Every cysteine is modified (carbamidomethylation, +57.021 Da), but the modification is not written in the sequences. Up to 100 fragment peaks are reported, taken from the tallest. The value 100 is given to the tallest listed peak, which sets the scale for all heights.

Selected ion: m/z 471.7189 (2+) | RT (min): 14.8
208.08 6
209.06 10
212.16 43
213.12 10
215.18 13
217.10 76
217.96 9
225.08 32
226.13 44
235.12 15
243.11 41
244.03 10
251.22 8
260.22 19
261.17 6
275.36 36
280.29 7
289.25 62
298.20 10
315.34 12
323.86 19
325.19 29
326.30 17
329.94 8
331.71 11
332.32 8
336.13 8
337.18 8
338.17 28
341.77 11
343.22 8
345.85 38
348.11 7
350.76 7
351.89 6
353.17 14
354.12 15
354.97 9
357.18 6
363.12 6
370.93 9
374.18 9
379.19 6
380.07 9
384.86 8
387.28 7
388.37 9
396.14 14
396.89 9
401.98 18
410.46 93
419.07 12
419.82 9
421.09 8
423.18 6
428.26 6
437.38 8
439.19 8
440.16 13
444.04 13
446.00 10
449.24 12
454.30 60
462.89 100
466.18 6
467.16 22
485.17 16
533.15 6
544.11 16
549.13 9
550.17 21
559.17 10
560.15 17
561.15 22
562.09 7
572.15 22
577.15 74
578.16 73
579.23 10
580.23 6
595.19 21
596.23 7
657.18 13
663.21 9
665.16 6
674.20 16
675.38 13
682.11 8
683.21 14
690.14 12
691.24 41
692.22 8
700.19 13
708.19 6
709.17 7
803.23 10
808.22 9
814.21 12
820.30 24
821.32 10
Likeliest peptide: QNQSHIES
Estimated probability: 0.99
Modifications: none; Calculated monoisotopic mass: 941.4203 Da; Precursor mass error: +3.2 ppm; Bond coverage: 6 of 7; Source protein: Uncharacterized membrane protein YubF (yubF, O32082); Location: 80-87
Assigned peaks: a2 215.18; b2-H2O 225.08; b2-NH3 226.13; y2 235.12; b2 243.11; a3 343.22; y3 348.11; y6²⁺ 350.76; b3-H2O 353.17; b3-NH3 354.12; b3 370.93; b4-H2O 440.16; prec-H2O²⁺ 462.89; y4 485.17; y5 572.15; b5-H2O 577.15; b5 595.19; b5 isotope 596.23; y6 700.19; b6 708.19; y7 814.21; b7-NH3 820.30; b7-NH3 isotope 821.32

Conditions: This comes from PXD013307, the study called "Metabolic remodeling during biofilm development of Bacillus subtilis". Sample source (organism): Bacillus subtilis subsp. subtilis NCIB 3610 = ATCC 6051 = DSM 10. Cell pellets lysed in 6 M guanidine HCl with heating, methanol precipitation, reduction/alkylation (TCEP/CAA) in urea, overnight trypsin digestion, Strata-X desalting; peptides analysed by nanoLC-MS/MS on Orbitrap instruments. For digestion, trypsin was used. Peptide fragmentation: HCD. Fragments were measured at unit resolution, so match them within 0.5 m/z.